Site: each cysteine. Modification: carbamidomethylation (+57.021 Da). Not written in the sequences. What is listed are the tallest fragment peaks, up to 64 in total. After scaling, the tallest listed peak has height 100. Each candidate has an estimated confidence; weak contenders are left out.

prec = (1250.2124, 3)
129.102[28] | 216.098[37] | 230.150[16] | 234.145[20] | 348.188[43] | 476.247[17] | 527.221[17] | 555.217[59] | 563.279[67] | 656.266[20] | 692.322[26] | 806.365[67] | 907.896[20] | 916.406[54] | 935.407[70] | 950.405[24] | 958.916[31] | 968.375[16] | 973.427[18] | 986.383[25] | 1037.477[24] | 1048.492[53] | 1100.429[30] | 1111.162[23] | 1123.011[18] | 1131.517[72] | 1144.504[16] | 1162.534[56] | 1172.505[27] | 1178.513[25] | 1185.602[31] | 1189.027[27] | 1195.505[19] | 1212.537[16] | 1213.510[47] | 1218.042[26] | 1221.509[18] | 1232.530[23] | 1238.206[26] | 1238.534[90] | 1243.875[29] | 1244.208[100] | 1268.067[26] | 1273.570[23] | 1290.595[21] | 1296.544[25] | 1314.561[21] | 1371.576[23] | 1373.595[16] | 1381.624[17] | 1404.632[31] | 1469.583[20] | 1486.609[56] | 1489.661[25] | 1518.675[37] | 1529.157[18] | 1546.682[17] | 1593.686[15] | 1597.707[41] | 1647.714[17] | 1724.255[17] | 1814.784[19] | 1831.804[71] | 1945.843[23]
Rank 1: NTSN[Deamidated]HTNSENLTGN[Deamidated]STKNPSENNQNLENESQNSK with an M+1 precursor - fairly high; or N[Deamidated]TSNHTNSENLTGN[Deamidated]STKNPSENNQNLENESQNSK with an M+1 precursor - very low
The fragments leave the site open.
Calculated monoisotopic mass: 3746.6124 Da | Neutral mass: 3747.615 Da (M+1 peak)
Ion assignments, assuming the first:
129.102[28] [y_1-H2O] | 216.098[37] [b_2] | 230.150[16] [internal TK] | 234.145[20] [y_2] | 348.188[43] [y_3] | 476.247[17] [y_4] | 527.221[17] [a_5] | 555.217[59] [b_5] | 563.279[67] [y_5] | 656.266[20] [b_6] | 692.322[26] [y_6] | 806.365[67] [y_7] | 907.896[20] [y_16-NH3^2] | 916.406[54] [y_16^2] | 935.407[70] [y_8] | 950.405[24] [b_18-NH3^2] | 958.916[31] [b_18^2] | 968.375[16] [b_9-H2O] | 973.427[18] [y_17^2] | 986.383[25] [b_9] | 1037.477[24] [y_18^2] | 1048.492[53] [y_9] | 1100.429[30] [b_10] | 1111.162[23] [n/a] | 1123.011[18] [y_20-NH3^2] | 1131.517[72] [y_20^2] | 1144.504[16] [n/a] | 1162.534[56] [y_10] | 1172.505[27] [b_22^2] | 1178.513[25] [n/a] | 1185.602[31] [n/a] | 1189.027[27] [y_21^2] | 1195.505[19] [b_11-H2O] | 1212.537[16] [n/a] | 1213.510[47] [b_11] | 1218.042[26] [n/a] | 1221.509[18] [n/a] | 1232.530[23] [n/a] | 1238.206[26] [n/a] | 1238.534[90] [n/a] | 1243.875[29] [p-H2O^3] | 1244.208[100] [p-NH3^3] | 1268.067[26] [y_23^2] | 1273.570[23] [y_11-NH3] | 1290.595[21] [y_11] | 1296.544[25] [b_12-H2O] | 1314.561[21] [b_12] | 1371.576[23] [b_13] | 1373.595[16] [n/a] | 1381.624[17] [y_25^2] | 1404.632[31] [y_12] | 1469.583[20] [b_14-NH3] | 1486.609[56] [b_14] | 1489.661[25] [y_27^2] | 1518.675[37] [y_13] | 1529.157[18] [n/a] | 1546.682[17] [y_28^2] | 1593.686[15] [n/a] | 1597.707[41] [n/a] | 1647.714[17] [y_14] | 1724.255[17] [n/a] | 1814.784[19] [y_16-NH3] | 1831.804[71] [y_16] | 1945.843[23] [y_17]

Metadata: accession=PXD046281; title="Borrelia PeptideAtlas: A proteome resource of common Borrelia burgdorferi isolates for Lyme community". Sample source (organism): Borreliella burgdorferi. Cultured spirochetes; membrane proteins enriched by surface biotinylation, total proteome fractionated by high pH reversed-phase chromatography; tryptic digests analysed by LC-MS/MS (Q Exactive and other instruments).